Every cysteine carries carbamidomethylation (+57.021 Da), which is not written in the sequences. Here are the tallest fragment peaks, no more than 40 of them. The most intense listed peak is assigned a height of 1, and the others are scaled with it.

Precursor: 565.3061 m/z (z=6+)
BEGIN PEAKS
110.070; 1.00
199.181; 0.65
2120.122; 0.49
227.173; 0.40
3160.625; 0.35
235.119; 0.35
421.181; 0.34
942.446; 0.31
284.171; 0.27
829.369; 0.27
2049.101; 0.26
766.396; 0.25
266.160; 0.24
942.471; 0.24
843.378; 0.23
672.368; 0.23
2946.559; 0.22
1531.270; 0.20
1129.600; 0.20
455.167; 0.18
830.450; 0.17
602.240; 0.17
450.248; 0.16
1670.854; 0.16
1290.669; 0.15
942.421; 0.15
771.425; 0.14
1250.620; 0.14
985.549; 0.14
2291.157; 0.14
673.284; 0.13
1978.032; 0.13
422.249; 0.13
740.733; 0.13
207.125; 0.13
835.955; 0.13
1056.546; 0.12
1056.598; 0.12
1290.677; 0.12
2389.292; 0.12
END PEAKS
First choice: LLVDMAHFAGLVAAGLHPSPVPHADVVSTTVHK
Confidence in the match: 0.90
Elemental formula: C154H244N42O42S | Precursor mass error: -1.2 ppm | Intensity explained: 68% | Cleavages seen: 13 of 32
Explained peaks: 110.070 is imm(H); 199.181 is a2; 2120.122 is y21; 227.173 is b2; 3160.625 is y31; 235.119 is internal HP; 421.181 is internal PHAD; 284.171 is y2; 2049.101 is y20; 266.160 is y2-H2O; 672.368 is y6; 2946.559 is y29; 1531.270 is y30++; 1129.600 is parent+++; 455.167 is internal DMAH; 1670.854 is y16; 771.425 is y7; 985.549 is y9; 1978.032 is y19; 207.125 is internal HP-CO; 835.955 is y16++; 1290.677 is y12; 2389.292 is y24

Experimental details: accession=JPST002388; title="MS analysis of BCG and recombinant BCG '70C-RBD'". Conditions of this sample: organism: Mycobacterium bovis BCG; medium: Sauton medium; extract: SDS-PAGE gel band, in-gel trypsin digest. Proteolysis: trypsin. Data acquired on TripleTOF 5600.